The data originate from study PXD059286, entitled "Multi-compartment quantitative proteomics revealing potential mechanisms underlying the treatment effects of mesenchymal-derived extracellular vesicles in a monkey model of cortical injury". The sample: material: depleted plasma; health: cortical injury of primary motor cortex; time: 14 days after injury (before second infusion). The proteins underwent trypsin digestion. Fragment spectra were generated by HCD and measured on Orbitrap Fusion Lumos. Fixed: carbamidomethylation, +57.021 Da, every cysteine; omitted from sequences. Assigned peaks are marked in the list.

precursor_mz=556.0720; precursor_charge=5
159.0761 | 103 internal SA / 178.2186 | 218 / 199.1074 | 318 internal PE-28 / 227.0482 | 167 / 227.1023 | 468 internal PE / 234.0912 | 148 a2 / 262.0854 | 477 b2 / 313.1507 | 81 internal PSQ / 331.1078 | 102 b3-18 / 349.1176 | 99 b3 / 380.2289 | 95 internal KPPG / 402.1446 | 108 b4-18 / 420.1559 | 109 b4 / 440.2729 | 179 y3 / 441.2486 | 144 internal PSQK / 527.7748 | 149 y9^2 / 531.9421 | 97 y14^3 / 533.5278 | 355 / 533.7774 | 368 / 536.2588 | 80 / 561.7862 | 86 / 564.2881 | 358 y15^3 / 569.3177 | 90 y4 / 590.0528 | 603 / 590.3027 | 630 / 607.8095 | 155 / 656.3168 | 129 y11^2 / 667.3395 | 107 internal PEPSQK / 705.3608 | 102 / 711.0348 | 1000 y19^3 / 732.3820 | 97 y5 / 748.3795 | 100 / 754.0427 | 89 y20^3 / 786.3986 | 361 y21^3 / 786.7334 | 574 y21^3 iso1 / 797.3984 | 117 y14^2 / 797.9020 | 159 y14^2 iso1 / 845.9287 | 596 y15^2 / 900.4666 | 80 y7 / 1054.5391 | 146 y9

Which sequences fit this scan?
TCSAPEPSQKPPGKPCPGPAYEHRK [high, 99%]

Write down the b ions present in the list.
b2, b3 and b4.